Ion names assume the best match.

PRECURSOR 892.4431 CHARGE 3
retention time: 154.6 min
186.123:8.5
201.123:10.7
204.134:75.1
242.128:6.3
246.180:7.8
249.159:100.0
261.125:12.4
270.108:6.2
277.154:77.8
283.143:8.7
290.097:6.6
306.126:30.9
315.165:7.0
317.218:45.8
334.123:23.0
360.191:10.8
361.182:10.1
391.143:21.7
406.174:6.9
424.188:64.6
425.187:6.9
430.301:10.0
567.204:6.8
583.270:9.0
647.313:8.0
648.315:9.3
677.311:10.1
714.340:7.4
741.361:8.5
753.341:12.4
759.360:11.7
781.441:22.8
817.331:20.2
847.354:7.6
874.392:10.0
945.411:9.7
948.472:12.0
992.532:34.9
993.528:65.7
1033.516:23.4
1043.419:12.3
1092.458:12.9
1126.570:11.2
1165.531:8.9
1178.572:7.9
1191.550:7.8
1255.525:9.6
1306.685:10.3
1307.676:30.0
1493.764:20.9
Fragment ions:
- y2-H2O, 186.123
- internal-LS, 201.123
- y2, 204.134
- a2, 249.159
- internal-LM[Oxidation], 261.125
- b2, 277.154
- internal-SSD, 290.097
- internal-M[Oxidation]W-CO, 306.126
- internal-GEK, 315.165
- y3, 317.218
- internal-M[Oxidation]W, 334.123
- b3-CH4SO, 360.191
- internal-M[Oxidation]WG, 391.143
- b3-H2O, 406.174
- b3, 424.188
- y4, 430.301
- internal-PN[Deamidated]TSYI, 677.311
- y7, 781.441
- y17++, 948.472
- y9, 993.528
- y19++, 1033.516
- y20++, 1126.570
- y12, 1307.676
- y13, 1493.764
Potential peptides:
1) YLM[Oxidation]WGLSSDLWGEKPN[Deamidated]TSYIIGK - high
Modified residues: oxidation on M3 and deamidation on N16; Chemical formula: C124H183N27O37S; Error: +3.2 ppm; Explained intensity: 72%; Bonds covered: 11 of 22; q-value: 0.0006; Measured neutral mass: 2674.307 Da; Order not fixed by the main ion series: Y1-L2, G5-L6, S7-L10, G12-K14, P15-N16, T17-Y19, G22-K23

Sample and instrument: Digest: trypsin. Spectra were acquired on Q Exactive Plus.